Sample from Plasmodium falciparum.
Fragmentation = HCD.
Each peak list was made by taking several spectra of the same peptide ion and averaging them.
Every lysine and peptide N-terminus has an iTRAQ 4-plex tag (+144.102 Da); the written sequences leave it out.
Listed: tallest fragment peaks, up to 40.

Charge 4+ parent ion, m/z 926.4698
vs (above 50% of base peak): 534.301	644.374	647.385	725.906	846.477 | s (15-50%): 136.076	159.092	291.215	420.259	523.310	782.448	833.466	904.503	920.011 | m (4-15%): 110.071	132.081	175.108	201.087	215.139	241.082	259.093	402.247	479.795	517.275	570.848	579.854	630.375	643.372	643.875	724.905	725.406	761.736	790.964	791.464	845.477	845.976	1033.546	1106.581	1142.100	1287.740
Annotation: b9 2+ at 644.374 | b10 2+ at 725.906 | y3 at 534.301 | b12 2+ at 846.477 | y4 at 647.385 | y5 at 833.466 | y1 at 291.215 | Imm-W at 159.092 | b11 2+ at 782.448 | y6 at 904.503 | b13 2+ at 920.011 | Imm-Y at 136.076 | y2 at 420.259 | b7 2+ at 523.310 | b8 2+ at 579.854 | int. EE-H2O at 241.082 | int. EE at 259.093 | y7 at 1033.546 | b9 at 1287.740 | y2-H2O at 402.247 | b8-H2O 2+ at 570.848 | int. AE at 201.087 | y7 2+ at 517.275 | b17 2+ at 1142.100 | b16 2+ at 1106.581 | b6 2+ at 479.795
Match: GLKLEESLEYLQFMQNAEEEEAWINEK
Confidence: firm
Could also be: -
Modifications: only the fixed ones
Molecular formula: C157[13C]9H256N37[15N]3O53S
Intensity explained: 84%
Backbone bonds with an ion: 17 of 26
Stretches of unproven order: G1-E6, M14-N16